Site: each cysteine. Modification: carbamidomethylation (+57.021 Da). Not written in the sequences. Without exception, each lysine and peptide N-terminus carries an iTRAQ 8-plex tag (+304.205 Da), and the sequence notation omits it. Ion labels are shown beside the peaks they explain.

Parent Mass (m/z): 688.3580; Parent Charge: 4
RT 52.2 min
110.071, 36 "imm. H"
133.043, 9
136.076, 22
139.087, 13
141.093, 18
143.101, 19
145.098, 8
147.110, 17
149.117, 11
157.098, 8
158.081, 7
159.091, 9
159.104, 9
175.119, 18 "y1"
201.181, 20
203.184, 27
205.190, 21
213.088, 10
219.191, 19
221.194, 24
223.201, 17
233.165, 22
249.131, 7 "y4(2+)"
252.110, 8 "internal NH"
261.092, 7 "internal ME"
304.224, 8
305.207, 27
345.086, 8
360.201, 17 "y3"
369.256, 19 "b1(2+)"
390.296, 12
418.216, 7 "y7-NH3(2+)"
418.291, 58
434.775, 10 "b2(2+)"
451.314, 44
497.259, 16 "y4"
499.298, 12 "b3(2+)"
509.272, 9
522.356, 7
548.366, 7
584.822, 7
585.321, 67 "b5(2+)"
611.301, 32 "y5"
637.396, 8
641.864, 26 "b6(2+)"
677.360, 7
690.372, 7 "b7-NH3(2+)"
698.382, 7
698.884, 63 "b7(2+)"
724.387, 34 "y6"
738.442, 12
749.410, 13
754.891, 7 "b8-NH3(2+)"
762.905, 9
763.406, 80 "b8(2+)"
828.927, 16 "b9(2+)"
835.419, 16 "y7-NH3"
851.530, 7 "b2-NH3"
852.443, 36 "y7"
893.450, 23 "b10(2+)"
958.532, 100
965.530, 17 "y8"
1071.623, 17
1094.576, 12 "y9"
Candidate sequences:
1. KMEGDLNEMEIQLNHANR	99%
PTMs: only the fixed ones | Elemental formula: C101[13C]14H192N34[15N]2O37S2 | Precursor mass error: -2.6 ppm | Share of listed intensity explained: 47% | Cleavages seen: 15 of 17 | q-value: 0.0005 | Residues whose order the peaks leave open: G4-D5, A16-N17

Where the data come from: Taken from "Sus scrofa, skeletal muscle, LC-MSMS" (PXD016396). Organism: Sus scrofa domesticus. Recorded for this sample: run type: fraction series; strain: Duroc x Landrace x Large White crossbred; material: longissimus dorsi skeletal muscle; multiplexed diets: control (1.31% lysine), lysine deficiency (0.83% lysine), lysine rescue, pooled reference; fraction: 14. The digestion used trypsin. MS/MS on Orbitrap Fusion, fragmentation by HCD.